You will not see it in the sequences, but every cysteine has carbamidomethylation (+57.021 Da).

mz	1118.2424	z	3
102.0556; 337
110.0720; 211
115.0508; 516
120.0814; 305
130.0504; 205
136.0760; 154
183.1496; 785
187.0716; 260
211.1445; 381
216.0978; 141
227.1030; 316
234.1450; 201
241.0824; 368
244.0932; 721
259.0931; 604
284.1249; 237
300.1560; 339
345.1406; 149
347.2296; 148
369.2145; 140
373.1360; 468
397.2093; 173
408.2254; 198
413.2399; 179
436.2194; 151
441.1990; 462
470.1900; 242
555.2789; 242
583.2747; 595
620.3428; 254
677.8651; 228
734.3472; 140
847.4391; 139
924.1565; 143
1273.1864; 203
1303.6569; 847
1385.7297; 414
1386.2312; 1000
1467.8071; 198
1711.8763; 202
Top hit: GGEEPLPEGLFW(kyn)LLVTGHIPTEEQVSWLSK
Assignment confidence: very low
Other possibilities: -
Annotation: y2 at 234.1450 | y3 at 347.2296 | y5 at 620.3428 | y11 at 1303.6569 | y15 at 1711.8763 | y24++ at 1385.7297 | b2 at 115.0508 | b3 at 244.0932 | b4 at 373.1360 | b5 at 470.1900 | b6 at 583.2747 | y15-H2O++ at 847.4391 | a3 at 216.0978 | a4 at 345.1406 | a6 at 555.2789 | int. PL-CO at 183.1496 | int. GE at 187.0716 | int. PL at 211.1445 | int. EP at 227.1030 | int. EE-H2O at 241.0824 | int. EE at 259.0931 | int. PEG at 284.1249 | int. EGL at 300.1560 | int. LPEG at 397.2093 | imm(E) at 102.0556 | imm(H) at 110.0720 | imm(F) at 120.0814 | y24++ M+1 at 1386.2312

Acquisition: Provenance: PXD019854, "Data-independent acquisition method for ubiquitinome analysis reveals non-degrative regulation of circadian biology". Biological source: Homo sapiens. Experimental condition: strain: U2OS; material: cells; treatment: MG132 (proteasome inhibitor); dose: 10 µM; time: 4 h; medium: DMEM with 10% fetal bovine serum; extract: diGly (K-ε-GG) antibody enrichment; fraction: pool P2. The proteins were cleaved with trypsin. Spectra were acquired by HCD fragmentation; the instrument was Q Exactive.